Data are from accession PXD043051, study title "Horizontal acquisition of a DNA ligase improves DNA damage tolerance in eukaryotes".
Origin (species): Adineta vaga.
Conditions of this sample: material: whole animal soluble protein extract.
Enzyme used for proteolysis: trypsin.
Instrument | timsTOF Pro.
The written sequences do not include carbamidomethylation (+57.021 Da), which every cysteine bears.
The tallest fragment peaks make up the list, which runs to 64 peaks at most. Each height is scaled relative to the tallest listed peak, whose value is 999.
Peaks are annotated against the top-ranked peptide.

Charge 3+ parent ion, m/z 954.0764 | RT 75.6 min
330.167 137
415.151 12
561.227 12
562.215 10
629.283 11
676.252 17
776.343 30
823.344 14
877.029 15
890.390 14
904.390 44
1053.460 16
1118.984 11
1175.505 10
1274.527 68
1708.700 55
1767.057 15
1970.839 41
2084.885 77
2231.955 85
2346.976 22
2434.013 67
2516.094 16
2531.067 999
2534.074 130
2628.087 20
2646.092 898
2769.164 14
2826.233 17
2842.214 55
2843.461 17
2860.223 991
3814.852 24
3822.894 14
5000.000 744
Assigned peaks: y(10)+ = 1274.527, y(14)+ = 1708.700, y(15)++ +V = 904.390, y(16)+ +Y = 1970.839, y(17)+ +N = 2084.885, y(18)+ +F = 2231.955, y(19)+ +D = 2346.976, y(20)+ +S = 2434.013, y(21)+ +P = 2531.067, y(22)+ +D = 2646.092, b(3)+ +TLD = 330.167, b(6)+ +PSD = 629.283, b(7)+ +F = 776.343, b(8)+ +N = 890.390, b(9)+ +Y = 1053.460, y(22)-H2O+ = 2628.087, p+ = 2860.223, int. PSDFN = 561.227
Top hit: TLDPSDFNYVGDYVNDDDSYDFKR [highly likely, 90%]
Modified residues: none
Monoisotopic mass: 2859.2148 Da
Error: -2.6 ppm
Bonds covered: 10 of 23
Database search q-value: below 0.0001
Order not fixed by the main ion series: T1-L2, G11-V14, N15-R24